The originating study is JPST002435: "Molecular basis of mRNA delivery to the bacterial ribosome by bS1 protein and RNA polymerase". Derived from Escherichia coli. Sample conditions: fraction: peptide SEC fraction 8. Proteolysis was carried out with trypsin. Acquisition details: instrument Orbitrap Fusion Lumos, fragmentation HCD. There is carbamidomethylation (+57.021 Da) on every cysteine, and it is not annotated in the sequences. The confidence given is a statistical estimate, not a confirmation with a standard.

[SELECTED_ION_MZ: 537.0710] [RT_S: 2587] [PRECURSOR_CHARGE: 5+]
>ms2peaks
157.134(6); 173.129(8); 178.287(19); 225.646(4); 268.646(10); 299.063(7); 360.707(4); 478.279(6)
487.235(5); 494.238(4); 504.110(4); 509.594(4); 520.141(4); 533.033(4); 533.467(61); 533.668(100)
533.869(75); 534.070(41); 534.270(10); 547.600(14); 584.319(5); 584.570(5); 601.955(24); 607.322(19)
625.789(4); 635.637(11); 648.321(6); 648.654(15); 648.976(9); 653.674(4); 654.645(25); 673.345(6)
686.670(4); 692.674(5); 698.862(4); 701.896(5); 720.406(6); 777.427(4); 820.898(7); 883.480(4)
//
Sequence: LGHAVELGTYDEVYHNPLHPYTR
Estimated confidence: highly likely
Mods: none; Calculated monoisotopic mass: 2680.3034 Da; Intensity explained: 77%; Cleavages seen: 10 of 22; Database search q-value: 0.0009; Precursor neutral mass: 2680.319 Da; Peptide ends: one end was not made by the enzyme
Assigned peaks: y4++ = 268.646, b7++ = 360.707, b5 = 478.279, prec-H2O^5 = 533.467, prec-NH3^5 = 533.668, prec-NH3^5 iso1 = 533.869, prec-NH3^5 iso2 = 534.070, prec-NH3^5 iso3 = 534.270, y13+++ = 547.600, y14+++ = 601.955, b6 = 607.322, y15+++ = 635.637, y16+++ = 654.645, y5 = 673.345, y11++ = 698.862, b7 = 720.406, b8 = 777.427, y13++ = 820.898, y7 = 883.480